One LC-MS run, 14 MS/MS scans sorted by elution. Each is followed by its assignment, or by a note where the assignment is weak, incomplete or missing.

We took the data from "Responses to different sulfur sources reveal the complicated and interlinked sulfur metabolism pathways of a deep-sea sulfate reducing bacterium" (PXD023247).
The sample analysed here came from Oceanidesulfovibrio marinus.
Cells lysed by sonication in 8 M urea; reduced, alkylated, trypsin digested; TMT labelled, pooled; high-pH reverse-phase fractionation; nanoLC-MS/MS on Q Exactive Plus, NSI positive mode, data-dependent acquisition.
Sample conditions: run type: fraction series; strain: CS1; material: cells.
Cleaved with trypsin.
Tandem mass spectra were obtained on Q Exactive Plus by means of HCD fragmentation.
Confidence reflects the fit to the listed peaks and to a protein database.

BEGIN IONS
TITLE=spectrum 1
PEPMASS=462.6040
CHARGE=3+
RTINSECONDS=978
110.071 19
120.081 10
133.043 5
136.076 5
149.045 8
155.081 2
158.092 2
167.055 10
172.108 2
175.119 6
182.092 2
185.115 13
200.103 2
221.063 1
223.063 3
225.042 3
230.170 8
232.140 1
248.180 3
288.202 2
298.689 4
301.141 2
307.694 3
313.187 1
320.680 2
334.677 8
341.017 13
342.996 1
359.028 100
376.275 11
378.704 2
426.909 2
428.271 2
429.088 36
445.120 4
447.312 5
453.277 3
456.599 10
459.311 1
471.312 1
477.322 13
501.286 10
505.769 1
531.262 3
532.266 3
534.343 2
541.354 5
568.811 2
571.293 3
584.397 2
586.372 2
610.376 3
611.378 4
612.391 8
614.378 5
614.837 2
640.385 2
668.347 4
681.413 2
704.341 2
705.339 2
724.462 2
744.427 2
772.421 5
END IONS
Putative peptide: (tmt)-PTLAC(cam)HTK(tmt), confident
Matched peaks: 110.071 Imm-H, 133.043 Imm-C(cam), 230.170 cleaved tag, 298.689 y3-H2O++, 307.694 y3++, 376.275 y1+, 378.704 y4-H2O++, 428.271 b2+, 456.599 parent-H2O+++, 459.311 y2-H2O+, 477.322 y2+, 505.769 b7++, 541.354 b3+, 584.397 a4+, 612.391 b4+, 614.378 y3+, 744.427 a5+, 772.421 b5+

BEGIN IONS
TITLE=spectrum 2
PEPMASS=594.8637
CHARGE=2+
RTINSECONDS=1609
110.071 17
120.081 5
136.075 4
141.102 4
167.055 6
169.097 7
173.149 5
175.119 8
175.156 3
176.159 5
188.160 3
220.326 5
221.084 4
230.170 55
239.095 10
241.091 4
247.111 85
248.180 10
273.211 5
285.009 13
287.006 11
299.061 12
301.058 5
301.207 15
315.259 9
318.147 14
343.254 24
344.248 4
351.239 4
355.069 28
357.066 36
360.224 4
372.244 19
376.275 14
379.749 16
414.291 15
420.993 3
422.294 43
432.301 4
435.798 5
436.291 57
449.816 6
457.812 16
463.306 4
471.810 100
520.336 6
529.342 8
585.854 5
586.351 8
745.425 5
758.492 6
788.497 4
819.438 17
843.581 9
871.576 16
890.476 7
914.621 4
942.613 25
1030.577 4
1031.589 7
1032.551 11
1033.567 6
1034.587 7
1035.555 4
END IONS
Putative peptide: (tmt)-K(tmt)NGIAPM, likely
Matched peaks: 230.170 cleaved tag, 247.111 y2+, 318.147 y3+, 436.291 b4++, 471.810 b5++, 520.336 b6++, 585.854 parent-H2O++, 586.351 parent-NH3++, 758.492 b3+, 843.581 a4+, 871.576 b4+, 914.621 a5+, 942.613 b5+

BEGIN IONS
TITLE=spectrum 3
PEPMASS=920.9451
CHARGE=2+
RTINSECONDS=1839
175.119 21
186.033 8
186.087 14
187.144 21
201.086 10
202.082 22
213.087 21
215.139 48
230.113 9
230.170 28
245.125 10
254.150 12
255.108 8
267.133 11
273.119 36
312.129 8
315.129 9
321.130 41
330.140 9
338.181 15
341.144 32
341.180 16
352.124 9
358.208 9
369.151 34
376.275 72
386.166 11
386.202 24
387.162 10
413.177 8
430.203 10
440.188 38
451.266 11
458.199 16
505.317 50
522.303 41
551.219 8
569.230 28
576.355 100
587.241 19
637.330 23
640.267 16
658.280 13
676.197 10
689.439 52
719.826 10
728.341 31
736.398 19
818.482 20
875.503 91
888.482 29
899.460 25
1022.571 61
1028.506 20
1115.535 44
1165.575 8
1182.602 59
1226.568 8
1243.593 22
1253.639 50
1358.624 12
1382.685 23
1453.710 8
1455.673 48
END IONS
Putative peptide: LTGNPDQSEYVDALYR, confident
Matched peaks: 175.119 y1+, 187.144 a2+, 215.139 b2+, 254.150 b3-H2O+, 255.108 int TGN-H2O, 273.119 int TGN, 338.181 y2+, 341.144 int PDQ, 358.208 a4+, 386.202 b4+, 451.266 y3+, 522.303 y4+, 637.330 y5+, 719.826 y12-NH3++, 728.341 y12++, 736.398 y6+, 899.460 y7+, 1028.506 y8+, 1115.535 y9+, 1226.568 y10-NH3+, 1243.593 y10+, 1358.624 y11+, 1455.673 y12+

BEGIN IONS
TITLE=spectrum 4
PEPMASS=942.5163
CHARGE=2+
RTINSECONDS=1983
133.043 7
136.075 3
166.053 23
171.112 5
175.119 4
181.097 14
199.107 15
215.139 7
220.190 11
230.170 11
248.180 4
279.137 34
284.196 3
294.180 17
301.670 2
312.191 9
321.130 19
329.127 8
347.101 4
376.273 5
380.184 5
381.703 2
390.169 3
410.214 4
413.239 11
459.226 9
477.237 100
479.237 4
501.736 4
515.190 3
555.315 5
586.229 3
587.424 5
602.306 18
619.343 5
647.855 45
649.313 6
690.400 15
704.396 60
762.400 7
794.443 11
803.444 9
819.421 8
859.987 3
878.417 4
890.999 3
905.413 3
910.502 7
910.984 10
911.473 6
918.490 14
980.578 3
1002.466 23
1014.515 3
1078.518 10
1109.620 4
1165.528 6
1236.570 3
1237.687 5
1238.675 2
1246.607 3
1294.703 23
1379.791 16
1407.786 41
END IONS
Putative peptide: (tmt)-K(tmt)YTEEQGIPTIM(ox), confident
Matched peaks: 136.075 Imm-Y, 166.053 y1+, 171.112 int GI, 181.097 int PT-H2O, 199.107 int PT, 215.139 y2-CH4SO+, 230.170 cleaved tag, 279.137 y2+, 294.180 int IPT-H2O, 312.191 int IPT, 380.184 y3+, 413.239 y4-CH4SO+, 459.226 y4-H2O+, 477.237 y4+, 587.424 b1+, 619.343 b6++, 647.855 b7++, 704.396 b8++, 794.443 b10-H2O++, 803.444 b10++, 859.987 b11++, 980.578 b4+, 1109.620 b5+, 1237.687 b6+, 1294.703 b7+, 1379.791 a8+, 1407.786 b8+

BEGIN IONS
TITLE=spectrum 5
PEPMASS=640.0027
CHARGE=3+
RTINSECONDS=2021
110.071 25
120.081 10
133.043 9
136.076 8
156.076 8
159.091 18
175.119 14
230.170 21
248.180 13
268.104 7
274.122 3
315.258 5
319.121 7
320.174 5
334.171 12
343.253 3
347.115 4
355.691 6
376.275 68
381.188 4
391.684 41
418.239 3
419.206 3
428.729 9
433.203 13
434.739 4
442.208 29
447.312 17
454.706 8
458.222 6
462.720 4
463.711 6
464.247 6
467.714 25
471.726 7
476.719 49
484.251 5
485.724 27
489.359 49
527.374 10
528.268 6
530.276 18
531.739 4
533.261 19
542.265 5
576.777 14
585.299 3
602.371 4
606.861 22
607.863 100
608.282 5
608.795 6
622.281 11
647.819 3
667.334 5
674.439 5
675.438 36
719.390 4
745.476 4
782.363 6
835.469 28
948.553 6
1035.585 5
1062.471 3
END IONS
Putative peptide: (tmt)-NADHDTSLC(cam)WIK(tmt), confident
Matched peaks: 110.071 Imm-H, 133.043 Imm-C(cam), 159.091 Imm-W, 230.170 cleaved tag, 274.122 int LC(cam), 319.121 int C(cam)W-CO, 334.171 b4++, 347.115 int C(cam)W, 376.275 y1+, 391.684 b5++, 418.239 y4++, 433.203 b6-H2O++, 442.208 b6++, 476.719 b7-H2O++, 485.724 b7++, 489.359 y2+, 530.276 b3+, 533.261 b8-H2O++, 542.265 b8++, 622.281 b9++, 667.334 b4+, 675.438 y3+, 782.363 b5+, 835.469 y4+, 948.553 y5+, 1035.585 y6+

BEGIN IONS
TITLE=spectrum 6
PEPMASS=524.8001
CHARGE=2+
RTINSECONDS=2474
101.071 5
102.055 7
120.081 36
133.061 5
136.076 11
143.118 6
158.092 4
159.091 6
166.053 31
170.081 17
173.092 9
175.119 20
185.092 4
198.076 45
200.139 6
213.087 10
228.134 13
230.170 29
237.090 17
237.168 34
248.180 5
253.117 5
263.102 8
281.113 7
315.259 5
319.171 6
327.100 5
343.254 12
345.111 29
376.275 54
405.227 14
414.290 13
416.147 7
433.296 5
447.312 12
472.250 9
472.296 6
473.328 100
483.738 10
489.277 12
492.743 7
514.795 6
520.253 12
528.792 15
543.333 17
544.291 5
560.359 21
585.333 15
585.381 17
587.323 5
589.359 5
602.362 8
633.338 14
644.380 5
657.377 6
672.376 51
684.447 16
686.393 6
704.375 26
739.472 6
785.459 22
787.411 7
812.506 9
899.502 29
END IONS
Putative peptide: (tmt)-IELVQAM(ox), likely
Matched peaks: 101.071 Imm-Q, 102.055 Imm-E, 166.053 y1+, 173.092 y2-CH4SO+, 230.170 cleaved tag, 237.090 y2+, 315.259 a1+, 343.254 b1+, 472.296 b2+, 585.381 b3+, 684.447 b4+, 812.506 b5+

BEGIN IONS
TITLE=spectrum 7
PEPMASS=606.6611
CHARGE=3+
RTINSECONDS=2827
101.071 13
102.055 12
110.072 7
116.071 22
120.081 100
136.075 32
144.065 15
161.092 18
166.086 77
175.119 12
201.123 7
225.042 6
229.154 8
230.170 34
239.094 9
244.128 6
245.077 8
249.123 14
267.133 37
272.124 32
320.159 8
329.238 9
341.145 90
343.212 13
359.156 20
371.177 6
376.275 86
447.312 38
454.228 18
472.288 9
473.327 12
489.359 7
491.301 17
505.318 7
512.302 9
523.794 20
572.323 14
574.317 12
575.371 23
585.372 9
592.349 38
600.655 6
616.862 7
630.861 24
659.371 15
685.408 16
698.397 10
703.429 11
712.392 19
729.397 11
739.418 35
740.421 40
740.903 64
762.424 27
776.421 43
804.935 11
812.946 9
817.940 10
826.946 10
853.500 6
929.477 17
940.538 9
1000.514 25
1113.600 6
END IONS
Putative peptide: (tmt)-VFTTRPDTLYGATF, confident
Matched peaks: 120.081 Imm-F, 136.075 Imm-Y, 166.086 y1+, 230.170 cleaved tag, 249.123 y2-H2O+, 267.133 y2+, 320.159 y3-H2O+, 329.238 b1+, 523.794 b7++, 574.317 b8++, 600.655 parent-H2O+++, 630.861 b9++, 712.392 b10++, 740.903 b11++, 776.421 b12++, 817.940 b13-H2O++, 826.946 b13++

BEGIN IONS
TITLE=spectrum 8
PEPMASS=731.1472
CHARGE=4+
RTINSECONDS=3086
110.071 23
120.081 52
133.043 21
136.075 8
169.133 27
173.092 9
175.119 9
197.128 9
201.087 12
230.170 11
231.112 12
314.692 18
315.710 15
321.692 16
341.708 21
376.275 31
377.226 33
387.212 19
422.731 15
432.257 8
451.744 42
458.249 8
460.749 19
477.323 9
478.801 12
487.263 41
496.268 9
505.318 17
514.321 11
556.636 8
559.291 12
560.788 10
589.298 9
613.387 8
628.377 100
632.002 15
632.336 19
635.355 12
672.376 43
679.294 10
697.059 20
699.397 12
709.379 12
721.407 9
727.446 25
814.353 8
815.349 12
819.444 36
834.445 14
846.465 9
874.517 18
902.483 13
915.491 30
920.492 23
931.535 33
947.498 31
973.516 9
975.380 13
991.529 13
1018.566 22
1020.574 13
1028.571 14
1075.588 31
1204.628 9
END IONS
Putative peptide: (tmt)-VAVNC(cam)AALPEHLLESELFGHEK(tmt), probable
Matched peaks: 110.071 Imm-H, 120.081 Imm-F, 133.043 Imm-C(cam), 230.170 cleaved tag, 321.692 y3++, 376.275 y1+, 505.318 y2+, 556.636 y12+++, 613.387 b4+, 632.002 y14+++, 632.336 y14+++ 13C, 699.397 y4+, 709.379 y10++, 834.445 y12++, 846.465 y5+, 915.491 b7+, 947.498 y14++, 1028.571 b8+

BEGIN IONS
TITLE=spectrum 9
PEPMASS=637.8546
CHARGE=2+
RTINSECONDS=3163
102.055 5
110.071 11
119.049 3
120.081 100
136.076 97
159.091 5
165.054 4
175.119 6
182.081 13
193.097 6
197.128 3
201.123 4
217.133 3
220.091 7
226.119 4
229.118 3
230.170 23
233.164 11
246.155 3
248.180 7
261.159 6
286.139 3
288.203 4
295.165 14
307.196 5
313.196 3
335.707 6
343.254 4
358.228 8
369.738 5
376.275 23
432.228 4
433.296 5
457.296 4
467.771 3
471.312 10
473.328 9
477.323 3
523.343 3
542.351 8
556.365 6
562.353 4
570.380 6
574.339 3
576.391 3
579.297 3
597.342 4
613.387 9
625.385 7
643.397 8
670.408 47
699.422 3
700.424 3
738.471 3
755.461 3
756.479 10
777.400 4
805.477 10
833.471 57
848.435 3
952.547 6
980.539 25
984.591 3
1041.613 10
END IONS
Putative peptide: (tmt)-QIAAGYFLY, confident
Matched peaks: 120.081 Imm-F, 136.076 Imm-Y, 182.081 y1+, 230.170 cleaved tag, 233.164 int FL-CO, 261.159 int FL, 295.165 y2+, 358.228 b1+, 471.312 b2+, 542.351 b3+, 613.387 b4+, 670.408 b5+, 805.477 a6+, 833.471 b6+, 952.547 a7+, 980.539 b7+

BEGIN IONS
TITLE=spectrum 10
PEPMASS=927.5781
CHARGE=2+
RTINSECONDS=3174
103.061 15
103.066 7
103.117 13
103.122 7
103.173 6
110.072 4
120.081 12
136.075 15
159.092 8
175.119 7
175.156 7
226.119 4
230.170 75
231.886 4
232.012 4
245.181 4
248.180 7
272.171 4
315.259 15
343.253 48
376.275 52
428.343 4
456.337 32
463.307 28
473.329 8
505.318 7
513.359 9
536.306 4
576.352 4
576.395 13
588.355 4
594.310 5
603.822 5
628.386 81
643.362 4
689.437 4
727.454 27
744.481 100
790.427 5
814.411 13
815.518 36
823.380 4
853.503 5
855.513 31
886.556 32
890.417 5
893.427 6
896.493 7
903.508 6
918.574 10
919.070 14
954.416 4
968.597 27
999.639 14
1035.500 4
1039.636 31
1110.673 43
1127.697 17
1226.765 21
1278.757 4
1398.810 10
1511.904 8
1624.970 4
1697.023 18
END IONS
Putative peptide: (tmt)-LLGDVQLAAPALSK(tmt), confident
Matched peaks: 230.170 cleaved tag, 315.259 a1+, 343.253 b1+, 376.275 y1+, 428.343 a2+, 456.337 b2+, 463.307 y2+, 513.359 b3+, 576.395 y3+, 628.386 b4+, 727.454 b5+, 744.481 y5+, 815.518 y6+, 855.513 b6+, 886.556 y7+, 918.574 parent-H2O++, 919.070 parent-NH3++, 968.597 b7+, 999.639 y8+, 1039.636 b8+, 1110.673 b9+, 1127.697 y9+, 1226.765 y10+, 1278.757 b11+, 1398.810 y12+, 1511.904 y13+

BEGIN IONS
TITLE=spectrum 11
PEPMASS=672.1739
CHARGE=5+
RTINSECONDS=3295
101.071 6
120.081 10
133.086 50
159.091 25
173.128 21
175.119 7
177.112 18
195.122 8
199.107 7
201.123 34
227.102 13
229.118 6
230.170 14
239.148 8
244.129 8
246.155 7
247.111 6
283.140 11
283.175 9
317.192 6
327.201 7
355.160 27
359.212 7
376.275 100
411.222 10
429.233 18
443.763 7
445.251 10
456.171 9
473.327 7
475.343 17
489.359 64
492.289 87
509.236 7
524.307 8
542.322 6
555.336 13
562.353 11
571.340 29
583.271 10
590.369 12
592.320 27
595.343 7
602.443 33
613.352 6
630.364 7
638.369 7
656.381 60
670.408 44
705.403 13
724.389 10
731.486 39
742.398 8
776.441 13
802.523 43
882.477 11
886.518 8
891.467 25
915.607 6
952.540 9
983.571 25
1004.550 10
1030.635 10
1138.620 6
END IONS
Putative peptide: (tmt)-NGVAVPANWPDNELIGN(deam)GVIIPPAQDVK(tmt), possible; (tmt)-NGVAVPANWPDNELIGNGVIIPPAQDVK(tmt) with an M+1 precursor, unlikely; (tmt)-NGVAVPANWPDN(deam)ELIGNGVIIPPAQDVK(tmt), unlikely
Matched peaks (first sequence): 101.071 Imm-Q, 159.091 Imm-W, 230.170 cleaved tag, 283.140 int PAN, 327.201 int GVAV, 376.275 y1+, 443.763 y6++, 456.171 int PDNE, 475.343 y2+, 492.289 y7++, 509.236 int PPAQD, 571.340 b4+, 590.369 y3+, 670.408 b5+, 886.518 y6+, 952.540 b8+, 983.571 y7+, 1138.620 b9+

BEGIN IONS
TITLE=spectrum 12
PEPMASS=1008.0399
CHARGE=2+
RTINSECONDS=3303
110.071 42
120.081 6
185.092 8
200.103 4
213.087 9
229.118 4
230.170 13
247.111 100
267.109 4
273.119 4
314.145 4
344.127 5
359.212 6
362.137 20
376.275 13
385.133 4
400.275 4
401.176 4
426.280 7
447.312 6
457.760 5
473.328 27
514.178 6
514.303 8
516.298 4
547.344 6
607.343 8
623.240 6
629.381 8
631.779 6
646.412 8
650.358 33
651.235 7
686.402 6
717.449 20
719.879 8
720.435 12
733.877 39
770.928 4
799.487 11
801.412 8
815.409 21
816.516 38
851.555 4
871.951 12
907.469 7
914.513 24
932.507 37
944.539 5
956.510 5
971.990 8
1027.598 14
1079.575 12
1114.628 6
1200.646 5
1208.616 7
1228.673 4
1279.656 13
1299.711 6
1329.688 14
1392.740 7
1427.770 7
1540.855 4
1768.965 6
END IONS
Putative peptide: (tmt)-ASQLGLDISNAQIIDPM, confident
Matched peaks: 230.170 cleaved tag, 247.111 y2+, 273.119 int SNA, 314.145 int NAQ, 344.127 y3-H2O+, 362.137 y3+, 401.176 int SNAQ, 516.298 b3+, 629.381 b4+, 686.402 b5+, 799.487 b6+, 914.513 b7+, 1027.598 b8+, 1114.628 b9+, 1228.673 b10+, 1299.711 b11+, 1427.770 b12+, 1540.855 b13+, 1768.965 b15+

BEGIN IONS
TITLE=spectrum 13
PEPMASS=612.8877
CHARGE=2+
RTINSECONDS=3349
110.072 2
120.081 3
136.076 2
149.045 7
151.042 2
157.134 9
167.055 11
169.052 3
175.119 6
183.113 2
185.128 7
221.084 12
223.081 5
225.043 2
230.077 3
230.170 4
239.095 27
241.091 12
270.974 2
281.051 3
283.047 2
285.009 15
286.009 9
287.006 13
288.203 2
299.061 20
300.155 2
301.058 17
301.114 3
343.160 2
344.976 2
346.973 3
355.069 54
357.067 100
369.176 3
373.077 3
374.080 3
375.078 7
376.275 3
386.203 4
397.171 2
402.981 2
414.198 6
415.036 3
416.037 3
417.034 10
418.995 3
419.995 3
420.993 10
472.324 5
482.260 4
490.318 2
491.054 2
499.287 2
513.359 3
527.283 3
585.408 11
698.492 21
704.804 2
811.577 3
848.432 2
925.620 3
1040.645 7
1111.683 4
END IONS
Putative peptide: IADNIILAIIR, confident
Matched peaks: 157.134 a2+, 175.119 y1+, 185.128 b2+, 288.203 y2+, 300.155 b3+, 386.203 a4+, 397.171 b4-NH3+, 414.198 b4+, 472.324 y4+, 499.287 a5+, 527.283 b5+, 585.408 y5+, 698.492 y6+, 811.577 y7+, 925.620 y8+, 1040.645 y9+, 1111.683 y10+

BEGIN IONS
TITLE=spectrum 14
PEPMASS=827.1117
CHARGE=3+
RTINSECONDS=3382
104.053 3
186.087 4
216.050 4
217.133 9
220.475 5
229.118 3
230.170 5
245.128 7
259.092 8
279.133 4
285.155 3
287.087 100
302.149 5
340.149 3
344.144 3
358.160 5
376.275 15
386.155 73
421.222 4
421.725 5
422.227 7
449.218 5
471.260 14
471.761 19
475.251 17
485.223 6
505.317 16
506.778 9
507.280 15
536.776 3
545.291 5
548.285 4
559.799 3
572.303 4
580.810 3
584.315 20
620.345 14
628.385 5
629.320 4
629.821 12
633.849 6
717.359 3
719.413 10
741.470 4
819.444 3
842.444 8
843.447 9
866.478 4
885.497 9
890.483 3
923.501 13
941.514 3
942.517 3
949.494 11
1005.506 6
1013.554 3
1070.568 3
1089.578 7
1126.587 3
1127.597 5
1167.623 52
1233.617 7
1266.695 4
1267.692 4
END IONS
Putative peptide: (tmt)-LVFDDADLDLAIPGAM(ox)NSK(tmt), likely
Matched peaks: 104.053 Imm-M, 230.170 cleaved tag, 376.275 y1+, 475.251 y7++, 819.444 b5+, 885.497 y7-CH4SO+, 890.483 b6+, 949.494 y7+, 1005.506 b7+, 1233.617 b9+